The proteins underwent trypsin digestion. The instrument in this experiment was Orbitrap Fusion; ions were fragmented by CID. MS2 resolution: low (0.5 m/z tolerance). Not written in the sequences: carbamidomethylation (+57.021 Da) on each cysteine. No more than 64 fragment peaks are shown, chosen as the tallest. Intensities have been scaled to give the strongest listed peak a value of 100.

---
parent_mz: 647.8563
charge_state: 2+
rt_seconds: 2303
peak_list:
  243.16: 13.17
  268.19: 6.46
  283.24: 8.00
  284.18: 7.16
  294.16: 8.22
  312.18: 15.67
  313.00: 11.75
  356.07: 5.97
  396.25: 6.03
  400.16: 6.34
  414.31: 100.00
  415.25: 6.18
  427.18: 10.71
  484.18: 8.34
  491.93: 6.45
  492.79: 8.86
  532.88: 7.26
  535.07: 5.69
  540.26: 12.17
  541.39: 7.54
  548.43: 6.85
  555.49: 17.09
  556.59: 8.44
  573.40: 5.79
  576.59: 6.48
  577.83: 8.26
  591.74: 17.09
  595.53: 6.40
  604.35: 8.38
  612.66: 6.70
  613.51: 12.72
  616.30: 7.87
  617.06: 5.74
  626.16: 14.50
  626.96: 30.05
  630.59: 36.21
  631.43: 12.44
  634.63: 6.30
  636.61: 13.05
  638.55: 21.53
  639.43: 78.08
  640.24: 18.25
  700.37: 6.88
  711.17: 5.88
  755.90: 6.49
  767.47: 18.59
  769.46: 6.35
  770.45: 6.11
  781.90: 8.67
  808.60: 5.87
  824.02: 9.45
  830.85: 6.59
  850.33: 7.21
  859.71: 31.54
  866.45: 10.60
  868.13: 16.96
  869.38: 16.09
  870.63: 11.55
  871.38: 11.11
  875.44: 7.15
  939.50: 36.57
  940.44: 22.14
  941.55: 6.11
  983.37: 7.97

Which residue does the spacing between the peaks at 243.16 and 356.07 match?
The gap is 112.91, which matches leucine or isoleucine (L/I), residue mass 113.08.

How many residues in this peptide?
12 residues in total.

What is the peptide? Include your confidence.
NAGIATQVLDHR
Match confidence: high, 99%
Also possible: n/a

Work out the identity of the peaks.
y(8) at 939.50 | y(8) 13C at 940.44 | y(6) at 767.47 | y(10)++ at 555.49 | y(2) at 312.18 | b(3) at 243.16 | y(4) at 540.26 | y(3) or b(5) at 427.18 | y(2)-H2O at 294.16 | b(10) at 983.37 | b(4) at 356.07